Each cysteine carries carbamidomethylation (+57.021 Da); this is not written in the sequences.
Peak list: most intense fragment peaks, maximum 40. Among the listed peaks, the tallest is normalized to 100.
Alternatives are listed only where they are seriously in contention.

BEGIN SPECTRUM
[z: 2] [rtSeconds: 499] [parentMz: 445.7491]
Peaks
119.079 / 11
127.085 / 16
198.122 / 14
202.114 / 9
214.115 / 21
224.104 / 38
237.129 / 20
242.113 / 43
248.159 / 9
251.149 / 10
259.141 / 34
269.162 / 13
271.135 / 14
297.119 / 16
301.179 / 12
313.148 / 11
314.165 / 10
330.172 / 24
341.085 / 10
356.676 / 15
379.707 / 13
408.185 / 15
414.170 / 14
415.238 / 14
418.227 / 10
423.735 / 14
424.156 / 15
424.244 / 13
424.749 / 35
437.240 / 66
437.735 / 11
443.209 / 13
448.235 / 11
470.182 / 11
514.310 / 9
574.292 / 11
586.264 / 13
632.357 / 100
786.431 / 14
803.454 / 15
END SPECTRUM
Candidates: {"SK(carb)ALEATK": "80%", "(carb)-SKALEATK": "10%"}
Species: Homo sapiens
Observed mass: 889.484 Da
Ion assignments, taking the likeliest candidate: 248.159 = y2 | 448.235 = y4 | 632.357 = y6 | 803.454 = y7 | 259.141 = b2 | 330.172 = b3 | 301.179 = y3-18 | 786.431 = y7-17 | 242.113 = b2-17 | 313.148 = b3-17 | 437.240 = prec-17^2

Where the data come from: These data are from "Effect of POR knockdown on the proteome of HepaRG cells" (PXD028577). Organism(s): Homo sapiens. The sample: strain: HepaRG; material: differentiated HepaRG cells. Enzyme: trypsin. Measurements were performed with 6550 iFunnel Q-TOF LC/MS as the instrument.